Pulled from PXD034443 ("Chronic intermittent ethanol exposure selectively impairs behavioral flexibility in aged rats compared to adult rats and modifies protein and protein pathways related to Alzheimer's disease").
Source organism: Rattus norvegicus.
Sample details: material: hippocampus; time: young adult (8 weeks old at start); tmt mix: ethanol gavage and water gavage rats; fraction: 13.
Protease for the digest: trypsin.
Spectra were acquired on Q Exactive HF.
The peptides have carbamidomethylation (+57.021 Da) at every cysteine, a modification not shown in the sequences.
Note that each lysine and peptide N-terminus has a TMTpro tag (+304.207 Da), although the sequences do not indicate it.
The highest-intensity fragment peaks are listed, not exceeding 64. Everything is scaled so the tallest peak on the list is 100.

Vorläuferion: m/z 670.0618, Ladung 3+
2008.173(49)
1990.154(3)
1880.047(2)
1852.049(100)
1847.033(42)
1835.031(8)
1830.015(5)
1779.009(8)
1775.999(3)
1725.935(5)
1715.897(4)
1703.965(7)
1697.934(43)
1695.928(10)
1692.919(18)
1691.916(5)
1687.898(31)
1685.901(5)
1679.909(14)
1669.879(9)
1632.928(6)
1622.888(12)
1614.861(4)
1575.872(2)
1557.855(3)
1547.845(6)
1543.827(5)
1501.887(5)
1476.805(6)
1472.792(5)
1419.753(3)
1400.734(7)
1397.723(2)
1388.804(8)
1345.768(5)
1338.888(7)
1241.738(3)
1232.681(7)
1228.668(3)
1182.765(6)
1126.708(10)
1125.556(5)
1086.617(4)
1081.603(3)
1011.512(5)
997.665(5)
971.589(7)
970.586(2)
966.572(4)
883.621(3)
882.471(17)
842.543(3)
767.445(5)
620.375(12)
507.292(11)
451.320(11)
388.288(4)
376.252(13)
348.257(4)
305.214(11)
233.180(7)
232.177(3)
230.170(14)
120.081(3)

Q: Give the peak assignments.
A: 2008.17 precursor+; 882.47 b5+; 376.25 b1+; 620.38 b3+; 507.29 b2+; 451.32 y1+; 305.21 cleaved tag; 1126.71 y4+; 1388.80 y6+; 1632.93 y8+; 1011.51 b6+; 997.67 y3+; 1501.89 y7+; 767.45 b4+; 1125.56 b7+; 348.26 a1+; 120.08 F immonium; 1557.86 b8+; 883.62 y2+; 1241.74 y5+

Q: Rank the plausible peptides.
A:
#1 AMLFDENKK [near certain]

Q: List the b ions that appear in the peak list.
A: b1, b2, b3, b4, b5, b6, b7 and b8.